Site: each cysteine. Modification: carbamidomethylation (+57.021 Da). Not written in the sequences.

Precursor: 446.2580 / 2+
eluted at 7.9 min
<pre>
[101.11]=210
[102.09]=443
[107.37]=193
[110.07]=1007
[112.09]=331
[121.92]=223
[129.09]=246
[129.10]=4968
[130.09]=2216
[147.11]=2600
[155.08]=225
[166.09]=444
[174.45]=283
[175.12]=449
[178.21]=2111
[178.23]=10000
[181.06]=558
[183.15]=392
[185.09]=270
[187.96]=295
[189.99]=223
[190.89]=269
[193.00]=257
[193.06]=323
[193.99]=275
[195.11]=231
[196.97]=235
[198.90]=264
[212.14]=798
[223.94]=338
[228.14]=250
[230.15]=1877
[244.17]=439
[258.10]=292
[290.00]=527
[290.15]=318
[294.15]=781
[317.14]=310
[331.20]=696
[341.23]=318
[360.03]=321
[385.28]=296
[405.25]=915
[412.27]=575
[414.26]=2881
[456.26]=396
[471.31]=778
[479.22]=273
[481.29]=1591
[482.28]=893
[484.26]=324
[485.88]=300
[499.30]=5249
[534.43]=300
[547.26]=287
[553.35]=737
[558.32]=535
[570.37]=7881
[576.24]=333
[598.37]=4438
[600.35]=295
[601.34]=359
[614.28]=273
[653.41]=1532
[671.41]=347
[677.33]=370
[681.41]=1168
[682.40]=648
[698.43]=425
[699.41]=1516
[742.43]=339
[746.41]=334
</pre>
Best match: RLAASVM(+15.99)K (98%)
Modifications: oxidation on M7 | Chemical formula: C37H70N12O11S | Explained intensity: 54% | Neutral mass: 890.501 Da | Stretches of unproven order: R1-A3
Labelled peaks: 101.11 is immonium K | 112.09 is immonium R-NH3 | 129.10 is y1-H2O | 130.09 is y1-NH3 | 147.11 is y1 | 230.15 is y2-CH4SO | 294.15 is y2 | 341.23 is b3 | 412.27 is b4 | 414.26 is parent-CH4SO^2 | 471.31 is a5 | 481.29 is b5-H2O | 482.28 is b5-NH3 | 499.30 is b5 | 558.32 is y6-CH4SO | 570.37 is a6 | 598.37 is b6 | 681.41 is b7-CH4SO

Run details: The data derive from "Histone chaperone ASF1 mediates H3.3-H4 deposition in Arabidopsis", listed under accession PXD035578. The sample was sourced from Arabidopsis thaliana. Sample details: strain: Col-0; method: IP-MS, 140 min gradient, Orbitrap. The proteins underwent trypsin digestion. Note that fragmentation was by HCD.